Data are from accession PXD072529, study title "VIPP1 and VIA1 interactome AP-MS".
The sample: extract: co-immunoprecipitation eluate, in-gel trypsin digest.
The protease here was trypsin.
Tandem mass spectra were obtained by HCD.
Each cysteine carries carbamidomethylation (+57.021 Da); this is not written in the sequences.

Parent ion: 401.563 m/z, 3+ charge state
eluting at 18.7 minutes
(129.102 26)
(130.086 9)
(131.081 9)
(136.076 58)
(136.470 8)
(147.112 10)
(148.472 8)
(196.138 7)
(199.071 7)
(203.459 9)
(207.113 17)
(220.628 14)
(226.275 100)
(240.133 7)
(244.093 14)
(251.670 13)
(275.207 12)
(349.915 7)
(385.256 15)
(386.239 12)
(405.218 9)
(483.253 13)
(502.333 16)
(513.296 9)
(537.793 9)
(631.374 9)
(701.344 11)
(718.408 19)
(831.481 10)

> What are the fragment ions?
y1 +K 147.112, y2 +K 275.207, y4 +VQ 502.333, y4^2 251.670, y5 +E 631.374, y6 +S 718.408, y9^2 +DQI 537.793, b6 701.344, y1-H2O 129.102, y1-NH3 130.086, y3-H2O 385.256, y3-NH3 386.239

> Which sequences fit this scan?
KDQISEVQKK
Conf.: confident

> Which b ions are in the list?
b6.

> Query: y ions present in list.
y1, y2, y4, y5, y6 and y9.

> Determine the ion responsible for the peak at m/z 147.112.
Ion: y1. m/z: 147.112. Corresponds to the last residue (K), charge 1+.